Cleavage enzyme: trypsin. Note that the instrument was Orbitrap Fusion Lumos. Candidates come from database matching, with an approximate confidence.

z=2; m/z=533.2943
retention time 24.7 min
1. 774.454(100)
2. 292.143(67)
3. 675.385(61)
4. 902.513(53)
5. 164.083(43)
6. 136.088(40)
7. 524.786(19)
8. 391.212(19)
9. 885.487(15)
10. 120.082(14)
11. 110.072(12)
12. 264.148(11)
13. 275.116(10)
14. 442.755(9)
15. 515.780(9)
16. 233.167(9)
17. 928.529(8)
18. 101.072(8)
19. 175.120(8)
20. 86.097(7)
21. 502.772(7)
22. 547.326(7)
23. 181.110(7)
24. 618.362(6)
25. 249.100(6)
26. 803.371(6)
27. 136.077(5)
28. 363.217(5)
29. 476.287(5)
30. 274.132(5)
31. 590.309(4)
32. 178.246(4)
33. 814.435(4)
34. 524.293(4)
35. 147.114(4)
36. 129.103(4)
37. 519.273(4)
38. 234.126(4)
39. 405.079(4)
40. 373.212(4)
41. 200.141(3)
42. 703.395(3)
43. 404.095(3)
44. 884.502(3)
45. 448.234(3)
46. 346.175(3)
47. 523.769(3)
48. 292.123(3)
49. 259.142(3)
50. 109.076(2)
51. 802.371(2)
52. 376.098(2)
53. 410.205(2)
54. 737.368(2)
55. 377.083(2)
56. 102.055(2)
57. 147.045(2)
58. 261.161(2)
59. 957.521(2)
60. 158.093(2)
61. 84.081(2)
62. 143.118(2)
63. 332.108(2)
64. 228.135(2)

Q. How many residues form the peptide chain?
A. Residues: 10.

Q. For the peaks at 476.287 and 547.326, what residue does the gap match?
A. The residue mass of alanine (A) is 71.037, which matches the gap of 71.039.

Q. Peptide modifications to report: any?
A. Yes, the following: an acetaldehyde adduct on the N-terminus.

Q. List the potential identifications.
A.
  [Delta:H(2)C(2)]-HQVGAALSTR (85%)
  something else (15%)

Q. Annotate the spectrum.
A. 86.097 L/I immonium, 101.072 Q immonium, 110.072 H immonium, 136.088 a1, 158.093 y1-NH3, 164.083 b1, 175.120 y1, 200.141 QV-CO internal, 228.135 QV internal, 259.142 y2-NH3, 264.148 a2, 274.132 b2-H2O, 275.116 b2-NH3, 292.143 b2, 346.175 y3-NH3, 363.217 a3, 373.212 ALST internal, 391.212 b3, 442.755 y9-H2O(2+), 448.234 b4, 476.287 y4, 519.273 b5, 524.293 precursor-H2O(2+), 524.786 precursor-NH3(2+), 547.326 y5, 590.309 b6, 618.362 y6, 675.385 y7, 703.395 b7, 774.454 y8, 884.502 y9-H2O, 885.487 y9-NH3, 902.513 y9